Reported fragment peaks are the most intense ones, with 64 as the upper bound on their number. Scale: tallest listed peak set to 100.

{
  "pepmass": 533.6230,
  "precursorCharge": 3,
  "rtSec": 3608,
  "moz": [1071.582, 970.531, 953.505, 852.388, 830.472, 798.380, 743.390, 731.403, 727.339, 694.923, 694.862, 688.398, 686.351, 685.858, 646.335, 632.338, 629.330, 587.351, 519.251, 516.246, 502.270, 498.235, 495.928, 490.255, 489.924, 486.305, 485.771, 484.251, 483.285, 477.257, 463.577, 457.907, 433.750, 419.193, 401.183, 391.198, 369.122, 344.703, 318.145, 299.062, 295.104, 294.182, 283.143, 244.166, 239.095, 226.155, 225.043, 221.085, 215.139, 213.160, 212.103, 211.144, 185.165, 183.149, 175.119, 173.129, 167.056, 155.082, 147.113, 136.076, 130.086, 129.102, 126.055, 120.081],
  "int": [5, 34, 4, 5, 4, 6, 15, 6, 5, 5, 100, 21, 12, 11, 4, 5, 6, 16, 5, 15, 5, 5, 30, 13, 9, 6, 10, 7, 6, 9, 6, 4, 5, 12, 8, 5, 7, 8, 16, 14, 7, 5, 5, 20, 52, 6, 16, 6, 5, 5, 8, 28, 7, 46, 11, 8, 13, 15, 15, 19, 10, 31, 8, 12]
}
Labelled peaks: 147.113 is y1 +K | 244.166 is y2 +P | 486.305 is y4 +NK | 587.351 is y5 +T | 294.182 is y5^2+ | 688.398 is y6 +T | 344.703 is y6^2+ | 970.531 is y9 +PNA | 485.771 is y9^2+ | 1071.582 is y10 +T | 646.335 is y12^2+ +GY | 694.862 is y13^2+ +P | 463.577 is y13^3+ | 743.390 is y14^2+ +P | 495.928 is y14^3+ | 211.144 is b2 +LP | 629.330 is b6 | 129.102 is y1-H2O | 130.086 is y1-NH3 | 226.155 is y2-H2O | 953.505 is y9-NH3 | 477.257 is y9-NH3^2+ | 685.858 is y13-H2O^2+ | 686.351 is y13-NH3^2+ | 183.149 is a2 | 155.082 is internal PG | 212.103 is internal PN | 283.143 is internal PNA | 318.145 is internal PGY | 419.193 is internal PGYT | 516.246 is internal PPGYT | 136.076 is Y immonium
Sequence: LPPGYTPNATTNKPK (confidence 99%)
Modifications: none
Molecular formula: C72H115N19O22
Mass error: +0.5 ppm
Explained intensity: 66%
Bonds covered: 10 of 14
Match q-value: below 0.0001
Protein: Nuclear pore complex protein Nup154 (Nup154, Q9V463)
Taxon: Drosophila melanogaster

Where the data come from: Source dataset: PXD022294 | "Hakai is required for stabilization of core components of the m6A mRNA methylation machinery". Sample: Drosophila melanogaster. S2R+ cells depleted by dsRNA over 6 days, MG132 for 6 h before RIPA lysis; SILAC heavy/light lysates mixed 1:1, in-gel trypsin digestion, C18 StageTips; LC-MS/MS on Q Exactive Plus, MaxQuant quantification. Recorded for this sample: strain: S2R+; material: cells; genotype: control knockdown (lacZ dsRNA). Proteins were proteolysed with trypsin. The mass spectrometer used was Q Exactive Plus, with HCD as the fragmentation method.